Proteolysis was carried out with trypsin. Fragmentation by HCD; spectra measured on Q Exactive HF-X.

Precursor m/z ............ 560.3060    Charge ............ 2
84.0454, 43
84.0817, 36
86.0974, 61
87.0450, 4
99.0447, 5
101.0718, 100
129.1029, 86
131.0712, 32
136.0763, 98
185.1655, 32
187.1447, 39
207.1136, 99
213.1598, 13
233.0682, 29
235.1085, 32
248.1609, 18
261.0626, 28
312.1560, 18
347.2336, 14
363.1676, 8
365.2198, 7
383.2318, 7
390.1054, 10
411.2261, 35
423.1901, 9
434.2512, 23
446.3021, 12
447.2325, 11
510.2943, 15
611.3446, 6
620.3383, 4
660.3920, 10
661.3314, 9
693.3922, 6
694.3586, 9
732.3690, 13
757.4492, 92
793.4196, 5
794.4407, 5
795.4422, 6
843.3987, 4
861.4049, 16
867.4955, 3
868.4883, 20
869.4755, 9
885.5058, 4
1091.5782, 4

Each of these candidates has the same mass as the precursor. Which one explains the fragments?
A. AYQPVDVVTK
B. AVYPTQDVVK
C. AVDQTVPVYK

Choice A (AYQPVDVVTK). Matched ions (b and y): 8 for A, 0 for B and 0 for C.

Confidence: high
Peaks accounted for:
84.0454,imm(Q-NH3)
84.0817,imm(K-NH3)
101.0718,imm(Q)
129.1029,y1-H2O
136.0763,imm(Y)
207.1136,a2
235.1085,b2
248.1609,y2
312.1560,int PVD
347.2336,y3
363.1676,b3
411.2261,int PVDV
434.2512,y8-H2O++
446.3021,y4
510.2943,int PVDVV
611.3446,int PVDVVT
660.3920,y6
757.4492,y7
867.4955,y8-H2O
868.4883,y8-NH3
885.5058,y8